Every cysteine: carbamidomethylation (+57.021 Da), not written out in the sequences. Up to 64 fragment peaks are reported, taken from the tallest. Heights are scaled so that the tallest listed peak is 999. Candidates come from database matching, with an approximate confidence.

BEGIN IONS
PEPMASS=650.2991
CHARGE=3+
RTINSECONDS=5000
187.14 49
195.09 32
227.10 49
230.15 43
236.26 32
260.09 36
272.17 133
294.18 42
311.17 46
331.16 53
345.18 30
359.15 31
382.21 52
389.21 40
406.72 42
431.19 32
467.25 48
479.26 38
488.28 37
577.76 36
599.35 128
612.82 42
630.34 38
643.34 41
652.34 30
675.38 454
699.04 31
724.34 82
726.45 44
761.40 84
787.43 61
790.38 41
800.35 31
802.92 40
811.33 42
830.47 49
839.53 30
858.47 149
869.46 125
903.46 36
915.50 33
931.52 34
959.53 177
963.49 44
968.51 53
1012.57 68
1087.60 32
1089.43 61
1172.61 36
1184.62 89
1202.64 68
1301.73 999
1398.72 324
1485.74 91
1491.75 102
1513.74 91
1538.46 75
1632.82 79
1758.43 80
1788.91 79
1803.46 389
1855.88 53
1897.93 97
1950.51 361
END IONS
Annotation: 761.40 -> y6+, 1089.43 -> b9+, 389.21 -> y3+, 488.28 -> y4+, 800.35 -> b7+
Candidate peptides:
- KPEGSWDCEVCLVQNK (90%)
Elemental formula: C82H129N23O28S2
Monoisotopic mass: 1947.8819 Da
Mass error: -3.3 ppm
Intensity explained: 4%
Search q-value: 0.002
Precursor neutral mass: 1947.875 Da
Looks chimeric with: LDRLTSTATKDPEGFVGHPVNAFK, 4+, precursor 650.84. Ions: 294.18 -> y2+, 599.35 -> b5+, 675.38 -> y6+, 787.43 -> b7+, 858.47 -> b8+, 869.46 -> y8+, 1202.64 -> b11+, 1398.72 -> y13+, 1485.74 -> b14+, 1513.74 -> y14+, 1632.82 -> b15+, 1788.91 -> b17+

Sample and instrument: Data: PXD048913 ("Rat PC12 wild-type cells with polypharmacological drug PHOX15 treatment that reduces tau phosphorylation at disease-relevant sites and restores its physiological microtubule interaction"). Sampled organism(s): Rattus norvegicus. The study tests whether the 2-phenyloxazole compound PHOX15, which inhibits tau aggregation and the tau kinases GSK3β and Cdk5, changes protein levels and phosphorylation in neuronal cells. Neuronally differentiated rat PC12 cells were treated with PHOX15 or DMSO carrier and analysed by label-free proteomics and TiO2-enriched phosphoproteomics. Enzyme: trypsin. For these measurements the instrument was Q Exactive.